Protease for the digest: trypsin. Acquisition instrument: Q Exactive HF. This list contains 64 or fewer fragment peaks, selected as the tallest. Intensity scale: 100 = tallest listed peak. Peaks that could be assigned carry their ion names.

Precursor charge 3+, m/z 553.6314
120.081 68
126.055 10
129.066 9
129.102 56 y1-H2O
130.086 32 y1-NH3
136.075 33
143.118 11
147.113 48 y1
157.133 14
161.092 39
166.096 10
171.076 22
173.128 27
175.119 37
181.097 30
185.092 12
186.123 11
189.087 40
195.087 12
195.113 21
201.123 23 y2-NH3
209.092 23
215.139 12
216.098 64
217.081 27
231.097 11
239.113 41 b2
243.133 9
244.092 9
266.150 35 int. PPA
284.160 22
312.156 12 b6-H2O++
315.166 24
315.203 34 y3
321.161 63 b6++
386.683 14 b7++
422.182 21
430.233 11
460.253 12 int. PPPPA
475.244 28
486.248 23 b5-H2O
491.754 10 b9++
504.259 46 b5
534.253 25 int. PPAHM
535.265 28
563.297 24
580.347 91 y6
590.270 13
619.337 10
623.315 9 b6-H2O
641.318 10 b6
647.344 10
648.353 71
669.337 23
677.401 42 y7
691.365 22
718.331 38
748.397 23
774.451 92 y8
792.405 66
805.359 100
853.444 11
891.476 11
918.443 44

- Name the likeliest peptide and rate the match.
  HTPPAHMIPPPPAPAK
Confidence: confident

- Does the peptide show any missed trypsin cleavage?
  No.

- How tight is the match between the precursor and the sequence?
  Theoretical m/z 553.6327; mass error -2.3 ppm.

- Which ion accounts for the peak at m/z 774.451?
  The ion observed at m/z 774.451 is y8. It represents the last 8 residues (PPPPAPAK), charge 1+.